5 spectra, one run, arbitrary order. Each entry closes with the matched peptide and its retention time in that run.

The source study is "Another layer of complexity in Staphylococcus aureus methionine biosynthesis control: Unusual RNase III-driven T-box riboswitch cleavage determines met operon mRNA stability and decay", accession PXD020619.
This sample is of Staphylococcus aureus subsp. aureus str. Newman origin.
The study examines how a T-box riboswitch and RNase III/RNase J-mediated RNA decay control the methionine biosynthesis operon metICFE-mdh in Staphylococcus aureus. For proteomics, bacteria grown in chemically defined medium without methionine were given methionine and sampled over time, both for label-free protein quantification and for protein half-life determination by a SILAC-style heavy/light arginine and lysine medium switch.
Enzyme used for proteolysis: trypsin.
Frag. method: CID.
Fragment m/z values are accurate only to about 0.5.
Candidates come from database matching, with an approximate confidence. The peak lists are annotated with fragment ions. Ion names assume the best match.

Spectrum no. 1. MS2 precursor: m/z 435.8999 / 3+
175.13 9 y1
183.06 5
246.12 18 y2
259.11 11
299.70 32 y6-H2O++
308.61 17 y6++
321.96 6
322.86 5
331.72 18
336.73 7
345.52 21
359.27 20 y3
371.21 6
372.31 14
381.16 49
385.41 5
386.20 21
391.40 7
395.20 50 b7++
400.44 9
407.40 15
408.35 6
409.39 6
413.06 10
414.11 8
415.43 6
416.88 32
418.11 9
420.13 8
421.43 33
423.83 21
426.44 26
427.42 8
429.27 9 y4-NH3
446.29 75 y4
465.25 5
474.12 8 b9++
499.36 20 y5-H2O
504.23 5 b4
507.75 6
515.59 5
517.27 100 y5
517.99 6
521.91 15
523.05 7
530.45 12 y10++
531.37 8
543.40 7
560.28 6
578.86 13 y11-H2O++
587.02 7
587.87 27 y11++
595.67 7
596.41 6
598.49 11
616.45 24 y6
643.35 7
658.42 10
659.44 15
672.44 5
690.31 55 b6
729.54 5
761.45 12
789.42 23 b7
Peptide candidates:
1) MDKESVVASLAR (99%)
Eluted at 63.3 min

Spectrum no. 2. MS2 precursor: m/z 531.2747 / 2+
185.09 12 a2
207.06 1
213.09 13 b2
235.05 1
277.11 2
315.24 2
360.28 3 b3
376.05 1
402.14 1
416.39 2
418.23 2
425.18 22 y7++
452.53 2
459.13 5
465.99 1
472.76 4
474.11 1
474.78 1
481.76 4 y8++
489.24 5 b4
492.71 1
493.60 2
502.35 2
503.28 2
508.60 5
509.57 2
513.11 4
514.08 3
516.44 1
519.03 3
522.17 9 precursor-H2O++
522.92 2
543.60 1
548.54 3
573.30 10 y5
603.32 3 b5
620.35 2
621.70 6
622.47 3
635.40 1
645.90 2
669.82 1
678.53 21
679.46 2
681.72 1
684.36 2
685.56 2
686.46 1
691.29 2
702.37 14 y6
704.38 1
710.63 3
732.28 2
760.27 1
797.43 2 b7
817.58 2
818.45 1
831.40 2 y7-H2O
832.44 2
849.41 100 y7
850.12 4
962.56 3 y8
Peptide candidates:
1) VIFENGHFV (99%)
Eluted at 84.3 min

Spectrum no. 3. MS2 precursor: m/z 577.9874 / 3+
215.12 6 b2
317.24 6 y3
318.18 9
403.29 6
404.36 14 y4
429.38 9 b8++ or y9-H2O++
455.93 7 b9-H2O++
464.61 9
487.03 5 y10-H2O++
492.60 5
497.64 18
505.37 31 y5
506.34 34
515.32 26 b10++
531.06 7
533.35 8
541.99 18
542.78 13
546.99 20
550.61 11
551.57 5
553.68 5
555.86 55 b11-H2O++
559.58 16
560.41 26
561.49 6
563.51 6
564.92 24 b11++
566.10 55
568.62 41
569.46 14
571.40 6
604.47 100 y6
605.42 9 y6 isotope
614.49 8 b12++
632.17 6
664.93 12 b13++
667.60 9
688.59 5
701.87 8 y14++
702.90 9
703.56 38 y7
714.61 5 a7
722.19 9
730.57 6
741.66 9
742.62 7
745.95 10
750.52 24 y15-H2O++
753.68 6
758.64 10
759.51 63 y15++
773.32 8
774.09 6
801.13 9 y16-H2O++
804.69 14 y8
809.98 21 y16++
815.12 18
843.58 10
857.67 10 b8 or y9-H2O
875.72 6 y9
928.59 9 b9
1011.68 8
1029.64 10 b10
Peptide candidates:
1) LTDNKGLDATVVTSVAK (99%)
Eluted at 69.5 min

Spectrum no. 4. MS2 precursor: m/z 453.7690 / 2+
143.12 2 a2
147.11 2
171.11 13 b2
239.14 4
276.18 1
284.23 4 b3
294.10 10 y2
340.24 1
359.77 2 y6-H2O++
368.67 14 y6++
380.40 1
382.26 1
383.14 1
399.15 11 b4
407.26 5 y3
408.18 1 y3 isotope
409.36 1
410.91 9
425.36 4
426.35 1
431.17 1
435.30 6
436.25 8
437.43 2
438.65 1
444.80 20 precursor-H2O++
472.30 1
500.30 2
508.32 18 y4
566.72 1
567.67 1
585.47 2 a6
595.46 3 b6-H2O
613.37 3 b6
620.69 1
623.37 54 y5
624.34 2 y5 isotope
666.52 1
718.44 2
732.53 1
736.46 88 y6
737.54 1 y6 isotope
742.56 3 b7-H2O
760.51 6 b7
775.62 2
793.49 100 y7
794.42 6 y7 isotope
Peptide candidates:
1) LGLDTIFK (99%)
Eluted at 113.1 min

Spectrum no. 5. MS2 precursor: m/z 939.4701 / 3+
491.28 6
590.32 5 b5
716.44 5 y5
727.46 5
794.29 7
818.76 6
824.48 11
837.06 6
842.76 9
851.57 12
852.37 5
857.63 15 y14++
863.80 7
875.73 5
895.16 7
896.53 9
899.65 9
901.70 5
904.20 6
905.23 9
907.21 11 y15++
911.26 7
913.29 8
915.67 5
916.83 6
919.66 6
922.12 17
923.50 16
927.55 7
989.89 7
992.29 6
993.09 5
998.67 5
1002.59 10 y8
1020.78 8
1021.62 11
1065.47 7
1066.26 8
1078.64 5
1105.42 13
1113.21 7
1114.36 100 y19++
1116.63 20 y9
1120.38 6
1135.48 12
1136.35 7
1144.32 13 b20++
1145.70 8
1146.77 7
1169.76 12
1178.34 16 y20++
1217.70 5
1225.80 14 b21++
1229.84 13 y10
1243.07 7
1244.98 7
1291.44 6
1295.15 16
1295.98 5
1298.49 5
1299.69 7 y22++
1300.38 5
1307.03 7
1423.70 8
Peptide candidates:
1) AFNEQPFAVVKEQVINGQTWYYGK (99%)
Eluted at 118.7 min